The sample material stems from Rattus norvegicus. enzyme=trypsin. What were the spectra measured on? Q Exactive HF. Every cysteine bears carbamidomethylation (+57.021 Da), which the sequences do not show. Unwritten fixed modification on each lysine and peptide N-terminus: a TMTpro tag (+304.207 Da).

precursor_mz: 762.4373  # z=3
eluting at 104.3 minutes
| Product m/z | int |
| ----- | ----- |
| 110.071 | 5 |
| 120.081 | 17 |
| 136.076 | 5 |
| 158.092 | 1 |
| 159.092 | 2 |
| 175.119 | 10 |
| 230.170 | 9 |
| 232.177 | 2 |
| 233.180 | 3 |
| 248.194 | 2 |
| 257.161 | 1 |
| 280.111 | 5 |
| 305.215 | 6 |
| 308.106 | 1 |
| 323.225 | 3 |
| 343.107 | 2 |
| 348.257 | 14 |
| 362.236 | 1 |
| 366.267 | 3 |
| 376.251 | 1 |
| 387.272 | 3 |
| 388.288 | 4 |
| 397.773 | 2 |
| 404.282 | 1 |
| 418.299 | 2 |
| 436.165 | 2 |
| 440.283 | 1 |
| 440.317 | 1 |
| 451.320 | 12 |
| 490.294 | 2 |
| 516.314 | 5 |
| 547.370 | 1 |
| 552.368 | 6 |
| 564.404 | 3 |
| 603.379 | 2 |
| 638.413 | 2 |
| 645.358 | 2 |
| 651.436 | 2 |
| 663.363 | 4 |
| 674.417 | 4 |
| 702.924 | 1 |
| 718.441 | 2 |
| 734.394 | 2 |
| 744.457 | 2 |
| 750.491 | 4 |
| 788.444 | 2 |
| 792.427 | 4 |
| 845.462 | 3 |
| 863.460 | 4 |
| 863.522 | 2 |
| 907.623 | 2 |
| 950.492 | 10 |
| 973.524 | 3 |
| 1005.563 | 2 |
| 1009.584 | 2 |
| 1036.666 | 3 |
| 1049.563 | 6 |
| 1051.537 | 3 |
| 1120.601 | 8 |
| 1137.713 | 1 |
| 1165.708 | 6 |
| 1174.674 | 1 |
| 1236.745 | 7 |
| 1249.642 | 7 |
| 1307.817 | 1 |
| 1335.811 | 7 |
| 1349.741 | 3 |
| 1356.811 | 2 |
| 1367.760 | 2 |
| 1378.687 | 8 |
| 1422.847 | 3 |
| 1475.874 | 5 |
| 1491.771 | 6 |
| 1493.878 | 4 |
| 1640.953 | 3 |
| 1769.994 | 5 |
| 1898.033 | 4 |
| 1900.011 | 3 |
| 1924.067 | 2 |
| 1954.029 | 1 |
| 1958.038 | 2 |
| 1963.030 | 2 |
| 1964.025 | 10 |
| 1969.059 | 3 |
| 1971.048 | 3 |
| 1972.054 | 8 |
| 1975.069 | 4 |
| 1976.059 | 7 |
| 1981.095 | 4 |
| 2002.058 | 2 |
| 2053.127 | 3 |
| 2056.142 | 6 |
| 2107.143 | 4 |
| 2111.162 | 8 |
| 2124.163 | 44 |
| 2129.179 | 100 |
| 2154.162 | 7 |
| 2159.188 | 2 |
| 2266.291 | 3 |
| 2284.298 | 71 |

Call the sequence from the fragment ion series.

Taking the precursor at m/z 762.4373 with its charge of 3+, we get a neutral mass of 2284.290 Da.

Beginning at water plus a proton (19.018), read the y ions from the C-terminus:
y1 175.119: +156.101 = R
y3 387.272: +212.153 = maybe L/I + V; order not shown
y4 516.314: +129.042 = E
y5 645.358: +129.044 = E
y6 792.427: +147.069 = F
y7 863.460: +71.033 = A
y8 950.492: +87.032 = S
y9 1049.563: +99.071 = V
y10 1120.601: +71.038 = A
y11 1249.642: +129.041 = E
y12 1378.687: +129.045 = E
y13 1491.771: +113.084 = L/I
y14 1924.067: +432.296 = K(+304.21)
Interval from the last y ion to the full peptide (MH+): 361.23 = G with the terminal +304.21

The b ladder begins at 1.007 (a proton) and is read from the N-terminus:
b1 362.236: +361.229 = G with the terminal +304.21
b3 907.623: +545.387 = maybe K(+304.21) + L/I; order not shown
b4 1036.666: +129.043 = E
b5 1165.708: +129.042 = E
b6 1236.745: +71.037 = A
b7 1335.811: +99.066 = V
b8 1422.847: +87.036 = S
b9 1493.878: +71.031 = A
b10 1640.953: +147.075 = F
b11 1769.994: +129.041 = E

Sequence with mass gaps: GKLEEAVSAFEE[gap 212.153]R. L is written for L/I.

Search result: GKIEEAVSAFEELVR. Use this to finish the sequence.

The gap of 212.153 is LV, calculated 212.152.
The whole peptide comes to 2284.292 Da, against 2284.290 measured.

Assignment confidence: high
Annotation:
F immonium 120.08
y1-NH3 158.09
y1 175.12
y2-NH3 257.16
intact tag 305.22
b1 362.24
y3 387.27
b2²⁺ 397.77
y4 516.31
y5 645.36
b8-H2O²⁺ 702.92
y6 792.43
y7 863.46
b3 907.62
y8 950.49
b4 1036.67
y9 1049.56
y10 1120.60
a5 1137.71
b5 1165.71
b6 1236.75
y11 1249.64
a7 1307.82
b7 1335.81
y12 1378.69
b8 1422.85
b9-H2O 1475.87
y13 1491.77
b9 1493.88
b10 1640.95
b11 1769.99
y14 1924.07